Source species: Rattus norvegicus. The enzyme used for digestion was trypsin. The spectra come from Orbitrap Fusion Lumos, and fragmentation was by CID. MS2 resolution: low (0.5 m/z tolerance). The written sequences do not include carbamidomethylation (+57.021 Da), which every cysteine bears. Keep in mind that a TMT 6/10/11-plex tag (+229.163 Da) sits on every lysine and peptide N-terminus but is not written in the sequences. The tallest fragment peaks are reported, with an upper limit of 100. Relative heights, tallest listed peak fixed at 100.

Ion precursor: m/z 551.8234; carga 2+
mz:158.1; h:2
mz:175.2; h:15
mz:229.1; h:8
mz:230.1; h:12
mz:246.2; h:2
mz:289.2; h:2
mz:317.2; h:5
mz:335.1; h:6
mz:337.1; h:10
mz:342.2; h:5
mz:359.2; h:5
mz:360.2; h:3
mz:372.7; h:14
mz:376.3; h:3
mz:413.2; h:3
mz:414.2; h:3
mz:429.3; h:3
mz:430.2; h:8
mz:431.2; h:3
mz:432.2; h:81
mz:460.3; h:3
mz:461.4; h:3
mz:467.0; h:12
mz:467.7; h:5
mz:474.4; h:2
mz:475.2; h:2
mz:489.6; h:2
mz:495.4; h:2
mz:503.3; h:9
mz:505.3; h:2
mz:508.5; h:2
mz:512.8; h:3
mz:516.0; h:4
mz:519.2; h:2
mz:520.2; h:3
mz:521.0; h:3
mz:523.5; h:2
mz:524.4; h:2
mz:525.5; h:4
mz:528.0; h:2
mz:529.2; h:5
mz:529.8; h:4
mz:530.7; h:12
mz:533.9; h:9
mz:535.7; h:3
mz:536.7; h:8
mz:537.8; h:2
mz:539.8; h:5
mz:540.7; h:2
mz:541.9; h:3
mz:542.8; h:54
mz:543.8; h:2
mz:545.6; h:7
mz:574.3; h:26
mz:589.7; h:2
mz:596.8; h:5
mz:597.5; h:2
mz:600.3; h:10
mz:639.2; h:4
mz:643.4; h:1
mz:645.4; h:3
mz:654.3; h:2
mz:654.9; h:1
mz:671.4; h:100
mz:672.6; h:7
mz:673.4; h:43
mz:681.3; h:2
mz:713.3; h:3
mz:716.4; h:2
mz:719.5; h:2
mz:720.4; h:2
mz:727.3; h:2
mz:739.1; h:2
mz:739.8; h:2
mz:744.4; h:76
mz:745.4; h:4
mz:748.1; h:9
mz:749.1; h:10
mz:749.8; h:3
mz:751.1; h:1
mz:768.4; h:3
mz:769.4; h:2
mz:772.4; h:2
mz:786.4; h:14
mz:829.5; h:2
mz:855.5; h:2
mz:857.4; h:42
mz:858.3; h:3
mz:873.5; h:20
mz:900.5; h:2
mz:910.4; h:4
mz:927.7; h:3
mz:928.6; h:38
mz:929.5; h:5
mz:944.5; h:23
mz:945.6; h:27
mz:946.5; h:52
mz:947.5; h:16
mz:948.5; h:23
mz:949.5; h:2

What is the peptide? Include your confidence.
SDAAVAIAR, 99%

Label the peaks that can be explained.
* 175.2 = y1
* 229.1 = y2-NH3
* 246.2 = y2
* 317.2 = b1
* 342.2 = y3-NH3
* 359.2 = y3
* 413.2 = y4-NH3
* 430.2 = y4
* 431.2 = y4 iso1
* 432.2 = b2
* 475.2 = a3
* 503.3 = b3
* 542.8 = precursor-H2O++
* 574.3 = b4
* 600.3 = y6
* 671.4 = y7
* 672.6 = y7 iso1
* 673.4 = b5
* 744.4 = b6
* 745.4 = b6 iso1
* 768.4 = y8-H2O
* 786.4 = y8
* 857.4 = b7
* 858.3 = b7 iso1
* 900.5 = a8
* 910.4 = b8-H2O
* 928.6 = b8
* 929.5 = b8 iso1

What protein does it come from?
ATP-binding cassette, subfamily A (ABC1), member 8a (Abca8a, D3ZCF8), residues 1395 to 1403 (other genes whose proteins hold it: 1).

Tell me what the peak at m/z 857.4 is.
The signal at m/z 857.4 corresponds to b7, namely the first 7 residues (SDAAVAI), charge 1+.

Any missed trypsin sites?
No.